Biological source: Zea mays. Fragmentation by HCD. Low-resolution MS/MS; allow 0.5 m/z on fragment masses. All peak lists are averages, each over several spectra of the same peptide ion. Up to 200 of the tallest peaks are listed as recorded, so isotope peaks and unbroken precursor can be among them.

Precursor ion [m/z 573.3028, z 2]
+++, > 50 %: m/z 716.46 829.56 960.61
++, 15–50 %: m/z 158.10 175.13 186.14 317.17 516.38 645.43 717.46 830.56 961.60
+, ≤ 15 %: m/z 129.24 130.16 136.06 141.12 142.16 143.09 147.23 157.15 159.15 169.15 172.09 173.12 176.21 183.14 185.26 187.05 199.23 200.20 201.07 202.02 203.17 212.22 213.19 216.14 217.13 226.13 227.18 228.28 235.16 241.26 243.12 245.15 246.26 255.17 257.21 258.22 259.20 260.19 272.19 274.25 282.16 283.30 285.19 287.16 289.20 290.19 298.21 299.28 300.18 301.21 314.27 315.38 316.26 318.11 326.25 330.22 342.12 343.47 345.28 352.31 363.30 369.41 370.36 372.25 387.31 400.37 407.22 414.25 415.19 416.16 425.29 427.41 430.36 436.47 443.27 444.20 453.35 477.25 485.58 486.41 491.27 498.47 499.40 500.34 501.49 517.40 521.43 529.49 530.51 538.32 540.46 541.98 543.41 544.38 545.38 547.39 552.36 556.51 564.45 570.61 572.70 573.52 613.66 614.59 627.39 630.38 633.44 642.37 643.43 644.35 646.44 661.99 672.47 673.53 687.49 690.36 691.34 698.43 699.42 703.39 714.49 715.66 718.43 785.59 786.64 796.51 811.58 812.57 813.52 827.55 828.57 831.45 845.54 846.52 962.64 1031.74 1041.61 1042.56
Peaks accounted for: 175.13 y1 | 274.25 y2 | 387.31 y3 | 516.38 y4 | 645.43 y5 | 716.46 y6 | 829.56 y7 | 960.61 y8 | 186.14 b2 | 317.17 b3 | 430.36 b4 | 630.38 b6 | 627.39 y5-H2O | 698.43 y6-H2O | 811.58 y7-H2O | 169.15 b2-NH3 | 300.18 b3-NH3 | 158.10 a2 | 289.20 a3 | 517.40 y4 13C | 646.44 y5 13C | 717.46 y6 13C | 830.56 y7 13C | 961.60 y8 13C
ID: NAMLAEELVR (firm)
Modified residues: none; Molecular formula: C48H84N14O16S; Cleavages seen: 8 of 9